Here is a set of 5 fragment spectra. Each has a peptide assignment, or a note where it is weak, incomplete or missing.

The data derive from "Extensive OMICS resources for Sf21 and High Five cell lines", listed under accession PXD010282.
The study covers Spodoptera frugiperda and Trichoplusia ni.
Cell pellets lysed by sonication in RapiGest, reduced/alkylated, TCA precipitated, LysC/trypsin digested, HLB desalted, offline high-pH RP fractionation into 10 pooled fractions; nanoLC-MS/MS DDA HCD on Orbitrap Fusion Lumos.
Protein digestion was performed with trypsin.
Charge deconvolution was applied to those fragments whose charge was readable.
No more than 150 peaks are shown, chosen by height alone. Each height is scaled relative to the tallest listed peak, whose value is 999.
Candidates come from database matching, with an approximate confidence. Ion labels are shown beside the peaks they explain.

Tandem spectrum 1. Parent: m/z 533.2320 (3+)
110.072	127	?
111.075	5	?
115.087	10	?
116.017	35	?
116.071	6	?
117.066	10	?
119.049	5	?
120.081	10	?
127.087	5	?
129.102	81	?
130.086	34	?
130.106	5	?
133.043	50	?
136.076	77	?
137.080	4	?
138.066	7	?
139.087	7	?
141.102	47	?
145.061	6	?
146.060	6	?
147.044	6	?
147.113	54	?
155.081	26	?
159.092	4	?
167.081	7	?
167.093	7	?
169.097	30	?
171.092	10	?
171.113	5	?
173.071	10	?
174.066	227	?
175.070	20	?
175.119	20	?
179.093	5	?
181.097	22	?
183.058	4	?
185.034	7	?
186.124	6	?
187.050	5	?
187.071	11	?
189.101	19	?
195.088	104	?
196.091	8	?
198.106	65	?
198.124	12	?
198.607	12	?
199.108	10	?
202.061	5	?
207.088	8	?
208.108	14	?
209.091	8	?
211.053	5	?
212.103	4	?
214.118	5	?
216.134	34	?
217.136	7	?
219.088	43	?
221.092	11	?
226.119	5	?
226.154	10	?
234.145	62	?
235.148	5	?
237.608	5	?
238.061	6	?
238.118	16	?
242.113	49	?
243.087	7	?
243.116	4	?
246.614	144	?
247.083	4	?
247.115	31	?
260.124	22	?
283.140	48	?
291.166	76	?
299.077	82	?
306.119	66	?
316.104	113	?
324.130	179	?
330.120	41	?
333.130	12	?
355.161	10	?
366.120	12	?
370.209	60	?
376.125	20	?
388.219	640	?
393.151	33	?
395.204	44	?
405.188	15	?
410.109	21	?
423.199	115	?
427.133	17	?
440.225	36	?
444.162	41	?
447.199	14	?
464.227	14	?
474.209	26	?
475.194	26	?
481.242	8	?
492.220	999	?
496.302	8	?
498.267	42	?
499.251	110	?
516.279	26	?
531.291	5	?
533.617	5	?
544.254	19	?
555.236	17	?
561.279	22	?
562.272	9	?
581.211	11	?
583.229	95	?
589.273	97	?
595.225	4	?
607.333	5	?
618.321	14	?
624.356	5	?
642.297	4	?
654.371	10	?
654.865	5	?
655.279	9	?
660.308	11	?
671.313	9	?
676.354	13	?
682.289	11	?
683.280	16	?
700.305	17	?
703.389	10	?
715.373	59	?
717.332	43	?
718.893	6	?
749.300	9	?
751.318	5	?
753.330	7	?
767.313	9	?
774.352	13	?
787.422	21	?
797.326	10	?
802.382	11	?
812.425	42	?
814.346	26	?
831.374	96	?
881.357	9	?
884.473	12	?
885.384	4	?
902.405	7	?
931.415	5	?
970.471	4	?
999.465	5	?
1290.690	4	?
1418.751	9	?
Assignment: no confident match

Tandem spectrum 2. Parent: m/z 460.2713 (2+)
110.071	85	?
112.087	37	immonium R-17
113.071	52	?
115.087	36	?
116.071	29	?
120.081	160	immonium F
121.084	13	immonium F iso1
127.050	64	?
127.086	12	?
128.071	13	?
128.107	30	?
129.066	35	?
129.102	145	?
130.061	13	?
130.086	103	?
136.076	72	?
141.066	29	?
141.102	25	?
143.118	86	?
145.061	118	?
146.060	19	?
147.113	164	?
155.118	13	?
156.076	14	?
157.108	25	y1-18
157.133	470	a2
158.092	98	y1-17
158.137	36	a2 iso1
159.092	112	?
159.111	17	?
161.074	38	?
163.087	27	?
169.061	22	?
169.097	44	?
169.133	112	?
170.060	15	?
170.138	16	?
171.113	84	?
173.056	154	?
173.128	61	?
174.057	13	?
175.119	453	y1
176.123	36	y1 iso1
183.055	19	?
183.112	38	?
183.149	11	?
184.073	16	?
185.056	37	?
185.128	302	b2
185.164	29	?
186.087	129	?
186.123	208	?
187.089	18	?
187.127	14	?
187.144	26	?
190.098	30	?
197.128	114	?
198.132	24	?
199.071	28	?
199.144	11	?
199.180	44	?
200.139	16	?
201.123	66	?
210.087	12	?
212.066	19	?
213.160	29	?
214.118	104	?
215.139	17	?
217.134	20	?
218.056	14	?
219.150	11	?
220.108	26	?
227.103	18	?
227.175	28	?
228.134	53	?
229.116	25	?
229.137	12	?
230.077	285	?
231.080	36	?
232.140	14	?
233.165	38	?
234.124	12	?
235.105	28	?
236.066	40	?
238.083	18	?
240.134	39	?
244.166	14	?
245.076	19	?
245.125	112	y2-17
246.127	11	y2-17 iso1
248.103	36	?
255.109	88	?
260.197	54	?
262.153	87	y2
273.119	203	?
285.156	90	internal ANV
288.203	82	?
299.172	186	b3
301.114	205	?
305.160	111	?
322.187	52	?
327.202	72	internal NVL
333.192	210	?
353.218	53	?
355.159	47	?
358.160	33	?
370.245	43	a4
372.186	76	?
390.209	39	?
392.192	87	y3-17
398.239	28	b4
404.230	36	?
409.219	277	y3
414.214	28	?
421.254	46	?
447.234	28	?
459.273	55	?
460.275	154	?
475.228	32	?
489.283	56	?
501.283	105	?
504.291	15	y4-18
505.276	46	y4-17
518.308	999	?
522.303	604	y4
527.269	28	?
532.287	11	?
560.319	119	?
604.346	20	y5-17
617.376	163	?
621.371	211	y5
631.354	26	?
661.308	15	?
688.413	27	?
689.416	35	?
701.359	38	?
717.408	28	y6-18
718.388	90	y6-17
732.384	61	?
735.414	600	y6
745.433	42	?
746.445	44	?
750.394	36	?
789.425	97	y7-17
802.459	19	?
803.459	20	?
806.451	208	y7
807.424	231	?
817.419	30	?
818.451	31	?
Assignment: LANVLFSR
Posterior probability: 0.98

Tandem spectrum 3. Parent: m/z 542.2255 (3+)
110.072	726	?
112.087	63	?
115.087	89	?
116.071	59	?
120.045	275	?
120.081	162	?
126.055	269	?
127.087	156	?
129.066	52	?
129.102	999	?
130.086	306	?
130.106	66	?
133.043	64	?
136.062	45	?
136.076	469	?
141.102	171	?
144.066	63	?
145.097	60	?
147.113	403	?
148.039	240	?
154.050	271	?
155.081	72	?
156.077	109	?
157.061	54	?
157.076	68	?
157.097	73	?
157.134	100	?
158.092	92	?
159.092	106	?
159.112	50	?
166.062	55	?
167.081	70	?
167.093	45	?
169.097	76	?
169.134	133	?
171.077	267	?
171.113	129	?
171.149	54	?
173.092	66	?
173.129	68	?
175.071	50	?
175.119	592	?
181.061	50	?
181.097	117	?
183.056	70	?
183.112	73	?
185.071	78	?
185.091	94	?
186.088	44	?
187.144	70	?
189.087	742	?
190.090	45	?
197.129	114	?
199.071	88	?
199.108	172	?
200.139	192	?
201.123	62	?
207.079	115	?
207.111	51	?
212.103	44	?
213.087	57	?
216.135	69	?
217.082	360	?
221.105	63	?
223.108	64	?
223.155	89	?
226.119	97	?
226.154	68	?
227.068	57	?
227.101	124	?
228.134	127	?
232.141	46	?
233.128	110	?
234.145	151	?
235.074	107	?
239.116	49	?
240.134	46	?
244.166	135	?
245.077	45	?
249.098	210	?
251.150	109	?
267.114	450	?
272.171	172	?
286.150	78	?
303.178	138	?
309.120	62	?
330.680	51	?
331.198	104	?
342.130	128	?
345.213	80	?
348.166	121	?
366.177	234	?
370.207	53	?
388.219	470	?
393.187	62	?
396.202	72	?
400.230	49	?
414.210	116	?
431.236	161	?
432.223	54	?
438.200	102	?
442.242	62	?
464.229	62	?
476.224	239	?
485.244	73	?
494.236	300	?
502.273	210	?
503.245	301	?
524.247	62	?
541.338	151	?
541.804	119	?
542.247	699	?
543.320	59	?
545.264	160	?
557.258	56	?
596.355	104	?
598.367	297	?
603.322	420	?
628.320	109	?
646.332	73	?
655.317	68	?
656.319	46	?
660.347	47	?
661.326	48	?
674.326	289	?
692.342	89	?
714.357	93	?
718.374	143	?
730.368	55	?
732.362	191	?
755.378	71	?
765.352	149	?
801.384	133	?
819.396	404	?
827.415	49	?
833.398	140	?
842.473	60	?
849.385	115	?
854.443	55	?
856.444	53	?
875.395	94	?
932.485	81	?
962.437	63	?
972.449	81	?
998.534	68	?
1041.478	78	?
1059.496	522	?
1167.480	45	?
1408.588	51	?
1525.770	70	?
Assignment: no confident match

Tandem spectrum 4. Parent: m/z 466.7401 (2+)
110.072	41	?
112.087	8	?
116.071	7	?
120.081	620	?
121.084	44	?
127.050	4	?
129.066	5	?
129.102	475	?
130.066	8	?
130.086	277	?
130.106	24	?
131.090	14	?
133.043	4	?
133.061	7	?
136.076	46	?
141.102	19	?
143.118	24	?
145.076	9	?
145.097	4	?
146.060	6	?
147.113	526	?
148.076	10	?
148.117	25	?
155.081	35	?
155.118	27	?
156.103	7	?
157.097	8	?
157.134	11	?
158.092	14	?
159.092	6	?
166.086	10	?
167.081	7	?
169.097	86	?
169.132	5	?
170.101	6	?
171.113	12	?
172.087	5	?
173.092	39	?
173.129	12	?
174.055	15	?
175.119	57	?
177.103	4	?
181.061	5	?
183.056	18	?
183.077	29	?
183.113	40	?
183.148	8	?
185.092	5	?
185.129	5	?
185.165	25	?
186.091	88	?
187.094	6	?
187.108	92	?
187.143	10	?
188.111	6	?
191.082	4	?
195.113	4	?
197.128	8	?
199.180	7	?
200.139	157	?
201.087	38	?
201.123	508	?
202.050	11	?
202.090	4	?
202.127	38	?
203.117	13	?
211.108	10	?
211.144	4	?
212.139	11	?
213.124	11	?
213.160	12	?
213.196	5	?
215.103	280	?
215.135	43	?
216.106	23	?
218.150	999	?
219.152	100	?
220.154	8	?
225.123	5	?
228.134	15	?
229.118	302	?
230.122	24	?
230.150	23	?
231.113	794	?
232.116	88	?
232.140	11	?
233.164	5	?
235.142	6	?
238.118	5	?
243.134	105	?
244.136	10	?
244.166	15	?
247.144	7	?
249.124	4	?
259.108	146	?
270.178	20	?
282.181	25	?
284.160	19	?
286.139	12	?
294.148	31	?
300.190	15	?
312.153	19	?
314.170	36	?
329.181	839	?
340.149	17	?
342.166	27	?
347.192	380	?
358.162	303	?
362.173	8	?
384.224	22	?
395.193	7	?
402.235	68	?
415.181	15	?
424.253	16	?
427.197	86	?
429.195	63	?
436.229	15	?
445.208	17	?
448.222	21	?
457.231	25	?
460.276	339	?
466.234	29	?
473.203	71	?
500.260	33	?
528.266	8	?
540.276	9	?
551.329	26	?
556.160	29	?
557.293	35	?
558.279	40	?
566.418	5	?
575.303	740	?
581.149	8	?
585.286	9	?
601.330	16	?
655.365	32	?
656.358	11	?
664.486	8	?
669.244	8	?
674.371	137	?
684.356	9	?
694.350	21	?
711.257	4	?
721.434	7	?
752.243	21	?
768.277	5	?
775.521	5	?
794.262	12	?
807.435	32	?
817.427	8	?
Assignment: no confident match

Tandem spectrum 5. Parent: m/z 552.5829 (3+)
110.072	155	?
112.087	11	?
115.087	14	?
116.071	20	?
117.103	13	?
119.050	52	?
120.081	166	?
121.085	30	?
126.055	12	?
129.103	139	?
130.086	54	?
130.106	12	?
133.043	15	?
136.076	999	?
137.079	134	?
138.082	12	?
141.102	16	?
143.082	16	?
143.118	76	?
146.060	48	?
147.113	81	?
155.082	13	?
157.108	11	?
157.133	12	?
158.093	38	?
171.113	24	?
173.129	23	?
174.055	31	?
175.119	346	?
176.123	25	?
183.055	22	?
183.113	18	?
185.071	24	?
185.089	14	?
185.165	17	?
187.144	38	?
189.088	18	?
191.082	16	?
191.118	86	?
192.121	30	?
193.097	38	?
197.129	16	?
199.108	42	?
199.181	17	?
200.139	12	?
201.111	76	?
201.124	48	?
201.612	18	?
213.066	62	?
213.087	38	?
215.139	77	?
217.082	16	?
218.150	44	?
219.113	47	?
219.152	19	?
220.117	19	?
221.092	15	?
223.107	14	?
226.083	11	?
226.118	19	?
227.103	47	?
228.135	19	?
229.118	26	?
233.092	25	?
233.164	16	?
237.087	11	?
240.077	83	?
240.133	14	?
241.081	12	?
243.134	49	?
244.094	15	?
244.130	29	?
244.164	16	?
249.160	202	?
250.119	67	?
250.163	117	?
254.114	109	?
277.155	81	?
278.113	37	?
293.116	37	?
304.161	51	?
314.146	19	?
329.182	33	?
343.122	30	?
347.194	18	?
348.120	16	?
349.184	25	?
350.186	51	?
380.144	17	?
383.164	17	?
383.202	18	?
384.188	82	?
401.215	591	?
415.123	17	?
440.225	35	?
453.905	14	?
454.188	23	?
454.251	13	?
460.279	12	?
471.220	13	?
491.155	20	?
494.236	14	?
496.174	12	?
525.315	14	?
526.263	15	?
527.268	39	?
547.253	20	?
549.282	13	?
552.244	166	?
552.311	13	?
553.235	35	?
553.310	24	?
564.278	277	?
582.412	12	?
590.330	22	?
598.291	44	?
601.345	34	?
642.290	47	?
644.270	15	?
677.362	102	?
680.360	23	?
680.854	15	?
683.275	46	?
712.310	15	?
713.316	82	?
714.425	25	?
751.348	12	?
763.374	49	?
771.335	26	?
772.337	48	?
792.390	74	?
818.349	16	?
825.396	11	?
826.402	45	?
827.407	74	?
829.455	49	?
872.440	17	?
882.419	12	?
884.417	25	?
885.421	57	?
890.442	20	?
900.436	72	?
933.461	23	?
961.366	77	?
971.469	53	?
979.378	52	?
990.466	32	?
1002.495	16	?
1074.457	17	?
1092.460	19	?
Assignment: unknown